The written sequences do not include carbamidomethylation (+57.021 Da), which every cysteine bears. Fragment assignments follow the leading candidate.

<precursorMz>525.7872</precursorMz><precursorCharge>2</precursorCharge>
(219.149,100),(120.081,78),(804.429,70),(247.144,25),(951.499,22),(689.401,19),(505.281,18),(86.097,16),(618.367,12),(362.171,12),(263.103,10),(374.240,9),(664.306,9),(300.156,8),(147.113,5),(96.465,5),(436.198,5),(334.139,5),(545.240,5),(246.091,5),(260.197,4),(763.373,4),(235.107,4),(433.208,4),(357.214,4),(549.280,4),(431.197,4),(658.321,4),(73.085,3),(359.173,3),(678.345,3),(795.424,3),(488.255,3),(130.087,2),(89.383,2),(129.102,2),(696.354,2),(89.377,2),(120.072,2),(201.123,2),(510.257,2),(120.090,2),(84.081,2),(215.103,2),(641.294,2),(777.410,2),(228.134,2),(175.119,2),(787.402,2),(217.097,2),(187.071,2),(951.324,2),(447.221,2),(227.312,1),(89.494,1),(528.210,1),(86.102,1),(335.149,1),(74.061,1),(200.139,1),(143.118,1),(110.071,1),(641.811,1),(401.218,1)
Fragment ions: 147.113 is y1 +K, 260.197 is y2 +I, 374.240 is y3 +N, 505.281 is y4 +M, 618.367 is y5 +I, 689.401 is y6 +A, 804.429 is y7 +D, 951.499 is y8 +F, 247.144 is b2 +VF, 362.171 is b3 +D, 433.208 is b4 +A, 129.102 is y1-H2O, 130.087 is y1-NH3, 357.214 is y3-NH3, 488.255 is y4-NH3, 787.402 is y7-NH3, 219.149 is a2, 187.071 is int. DA, 200.139 is int. NI-CO, 228.134 is int. NI, 235.107 is int. FD-CO, 246.091 is int. MN, 263.103 is int. FD, 300.156 is int. DAI, 334.139 is int. FDA, 359.173 is int. IMN, 431.197 is int. DAIM, 447.221 is int. FDAI, 84.081 is Imm-K-NH3, 86.097 is Imm-L/I, 120.081 is Imm-F
Best match: VFDAIMNIK [about even] or VFDAIMNLK [about even]
Leucine and isoleucine cannot be told apart here.
Observed mass: 1049.560 Da

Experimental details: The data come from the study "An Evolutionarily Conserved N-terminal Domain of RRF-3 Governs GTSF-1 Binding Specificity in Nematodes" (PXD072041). Organisms in this study: Caenorhabditis briggsae and Pristionchus pacificus. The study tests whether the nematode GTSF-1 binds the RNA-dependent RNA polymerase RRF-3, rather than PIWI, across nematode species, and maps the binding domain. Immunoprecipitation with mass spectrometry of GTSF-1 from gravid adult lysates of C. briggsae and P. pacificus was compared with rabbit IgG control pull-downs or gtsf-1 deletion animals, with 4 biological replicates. The sample: material: whole animals (gravid adults); genotype: wild type; treatment: IgG control (rabbit IgG); time: adult; extract: immunoprecipitation. Cleaved with trypsin. Acquisition: HCD on Q Exactive Plus.